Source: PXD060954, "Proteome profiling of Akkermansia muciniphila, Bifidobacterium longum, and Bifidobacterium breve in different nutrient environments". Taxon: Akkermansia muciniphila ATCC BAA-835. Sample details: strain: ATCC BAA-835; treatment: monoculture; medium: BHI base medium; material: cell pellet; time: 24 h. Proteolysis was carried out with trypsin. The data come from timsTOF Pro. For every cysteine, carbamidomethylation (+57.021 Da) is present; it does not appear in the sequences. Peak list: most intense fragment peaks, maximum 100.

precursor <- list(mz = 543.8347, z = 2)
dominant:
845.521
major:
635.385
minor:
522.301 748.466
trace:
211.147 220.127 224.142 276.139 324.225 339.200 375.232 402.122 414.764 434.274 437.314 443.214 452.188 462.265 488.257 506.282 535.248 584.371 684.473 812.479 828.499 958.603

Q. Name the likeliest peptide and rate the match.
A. AGIPLLFISR
Match confidence: firm

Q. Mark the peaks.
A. 845.521 is y7, 635.385 is y5, 748.466 is y6, 522.301 is y4, 324.225 is int IPL, 828.499 is y7-NH3, 958.603 is y8, 375.232 is y3, 224.142 is b3-H2O, 434.274 is b5-H2O, 339.200 is b4

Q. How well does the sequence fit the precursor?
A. Error in ppm: -4.5 (calculated m/z 543.8371).

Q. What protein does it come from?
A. Lipolytic protein G-D-S-L family (Amuc_1259, B2URJ9), residues 459 to 468.

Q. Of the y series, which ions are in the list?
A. y3, y4, y5, y6, y7 and y8.